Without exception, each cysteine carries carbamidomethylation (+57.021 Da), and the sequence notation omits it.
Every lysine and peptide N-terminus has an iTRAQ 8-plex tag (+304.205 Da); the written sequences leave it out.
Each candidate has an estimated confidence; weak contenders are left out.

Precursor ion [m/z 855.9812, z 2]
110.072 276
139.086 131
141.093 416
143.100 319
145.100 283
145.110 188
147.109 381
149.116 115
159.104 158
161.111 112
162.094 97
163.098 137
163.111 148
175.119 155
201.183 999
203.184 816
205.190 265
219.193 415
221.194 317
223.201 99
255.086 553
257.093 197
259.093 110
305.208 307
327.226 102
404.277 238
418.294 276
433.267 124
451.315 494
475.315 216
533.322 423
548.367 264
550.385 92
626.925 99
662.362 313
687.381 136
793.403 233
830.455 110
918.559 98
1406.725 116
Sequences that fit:
1. IDEMPEAAVK - 0.99
PTMs: only the fixed ones
Elemental formula: C61[13C]14H127N17[15N]2O23S
Precursor mass error: -0.3 ppm
Bonds covered: 6 of 9
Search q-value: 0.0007
Source protein: Hepatoma-derived growth factor (HDGF, P51858)
Location: 30-39
Organism: Homo sapiens
Explained peaks: 305.208 (tag ion); 418.294 (b1+); 451.315 (y1+); 533.322 (b2+); 550.385 (y2+); 662.362 (b3+); 793.403 (b4+); 918.559 (y6+)

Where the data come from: Derived from Homo sapiens. Sample conditions: material: uterosacral ligament connective tissue. Protease: trypsin. Instrument of acquisition: Q Exactive.